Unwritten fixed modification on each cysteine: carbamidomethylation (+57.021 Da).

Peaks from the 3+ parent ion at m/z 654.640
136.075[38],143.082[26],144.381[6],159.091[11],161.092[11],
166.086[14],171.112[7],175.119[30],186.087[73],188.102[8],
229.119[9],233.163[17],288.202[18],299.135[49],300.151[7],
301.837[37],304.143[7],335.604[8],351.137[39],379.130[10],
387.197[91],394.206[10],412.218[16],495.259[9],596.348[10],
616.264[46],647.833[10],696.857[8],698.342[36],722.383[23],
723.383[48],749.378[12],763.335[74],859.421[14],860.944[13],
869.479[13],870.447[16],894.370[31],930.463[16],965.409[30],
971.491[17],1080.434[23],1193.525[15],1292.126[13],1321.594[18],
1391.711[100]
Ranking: {"[Acetyl]-AGQITQGALDAMFNDPDR": "99%"}
Theoretical neutral mass: 1960.8949 Da
Intensity explained: 52%
Backbone bonds with an ion: 12 of 17
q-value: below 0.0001
From protein: Replication protein A subunit (SMACR_03113, A0A8S9A2D6)
Species: Sordaria macrospora
Identified fragments: 143.082 a2, 175.119 y1, 186.087 internal GQ, 229.119 internal LD, 299.135 b3, 387.197 y3, 394.206 b4-H2O, 412.218 b4, 495.259 b5-H2O, 616.264 y5, 698.342 b7, 763.335 y6, 894.370 y7, 965.409 y8, 1080.434 y9, 1193.525 y10, 1321.594 y12

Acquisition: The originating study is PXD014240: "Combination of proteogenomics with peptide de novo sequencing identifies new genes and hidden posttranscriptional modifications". The sample was prepared from Sordaria macrospora. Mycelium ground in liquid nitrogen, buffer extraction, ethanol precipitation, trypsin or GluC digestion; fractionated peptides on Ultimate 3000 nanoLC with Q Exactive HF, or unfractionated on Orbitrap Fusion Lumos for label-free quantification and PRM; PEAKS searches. Conditions of this sample: strain: R19027 (wild type); genotype: wild type; genome: PRJNA391581; material: mycelium; time: 7 days; medium: BMM liquid medium; method: trypsin digestion, pH 8. For digestion, trypsin was used.